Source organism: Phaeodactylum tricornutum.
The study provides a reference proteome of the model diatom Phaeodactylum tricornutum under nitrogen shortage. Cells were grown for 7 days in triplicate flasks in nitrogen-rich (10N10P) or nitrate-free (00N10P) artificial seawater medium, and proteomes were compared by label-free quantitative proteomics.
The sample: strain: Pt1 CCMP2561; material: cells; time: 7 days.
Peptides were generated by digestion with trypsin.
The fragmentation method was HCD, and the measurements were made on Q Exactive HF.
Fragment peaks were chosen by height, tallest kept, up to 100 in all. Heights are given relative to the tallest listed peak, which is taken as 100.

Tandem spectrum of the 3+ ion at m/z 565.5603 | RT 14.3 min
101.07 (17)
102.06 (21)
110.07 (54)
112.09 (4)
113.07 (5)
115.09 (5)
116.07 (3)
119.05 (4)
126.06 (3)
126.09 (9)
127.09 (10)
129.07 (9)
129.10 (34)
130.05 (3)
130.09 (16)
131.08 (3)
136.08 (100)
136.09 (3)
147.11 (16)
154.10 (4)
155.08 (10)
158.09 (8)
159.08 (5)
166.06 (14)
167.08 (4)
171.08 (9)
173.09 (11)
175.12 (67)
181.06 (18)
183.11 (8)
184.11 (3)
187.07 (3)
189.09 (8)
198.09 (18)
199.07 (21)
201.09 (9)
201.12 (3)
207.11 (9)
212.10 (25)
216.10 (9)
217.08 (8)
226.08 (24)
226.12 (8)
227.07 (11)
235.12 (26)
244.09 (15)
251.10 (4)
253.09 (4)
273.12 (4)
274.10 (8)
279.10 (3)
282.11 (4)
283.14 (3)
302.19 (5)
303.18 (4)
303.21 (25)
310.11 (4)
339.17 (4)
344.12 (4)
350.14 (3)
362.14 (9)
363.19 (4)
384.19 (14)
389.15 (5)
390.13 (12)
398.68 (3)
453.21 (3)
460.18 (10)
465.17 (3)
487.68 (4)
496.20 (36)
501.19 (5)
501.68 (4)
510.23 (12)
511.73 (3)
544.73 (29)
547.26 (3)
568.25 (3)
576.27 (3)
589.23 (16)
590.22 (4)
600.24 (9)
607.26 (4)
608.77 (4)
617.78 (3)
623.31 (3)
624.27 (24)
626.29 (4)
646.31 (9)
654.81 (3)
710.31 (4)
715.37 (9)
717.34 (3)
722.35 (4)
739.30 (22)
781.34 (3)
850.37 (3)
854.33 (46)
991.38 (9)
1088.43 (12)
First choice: QDYAEPHDDNGYDR
P(correct): 99%
Could also be: none
Mods: none | Elemental formula: C70H95N21O29 | Theoretical neutral mass: 1693.6605 Da | Error: -0.8 ppm | Matched intensity: 57% | Backbone bonds with an ion: 9 of 13 | Source protein: Uncharacterized protein (PHATRDRAFT_45689, B7FYJ4) | Protein positions: 460-473 | Observed mass: 1693.659 Da
Peak annotations: 101.07 (a1); 102.06 (imm E); 110.07 (imm H); 112.09 (imm R-NH3); 136.08 (imm Y); 158.09 (y1-NH3); 173.09 (internal AE-CO); 175.12 (y1); 201.09 (internal AE); 216.10 (a2); 226.08 (b2-H2O); 227.07 (b2-NH3); 235.12 (internal PH); 244.09 (b2); 251.10 (internal DY-CO); 253.09 (internal HD); 273.12 (y2-NH3); 279.10 (internal DY); 389.15 (b3-H2O); 390.13 (b3-NH3); 453.21 (y3); 460.18 (b4-H2O); 465.17 (internal PHDD); 487.68 (y8-NH3²⁺); 496.20 (y8²⁺); 510.23 (y4); 544.73 (y9²⁺); 589.23 (b5-H2O); 600.24 (y10-H2O²⁺); 624.27 (y5); 739.30 (y6); 854.33 (y7); 991.38 (y8); 1088.43 (y9)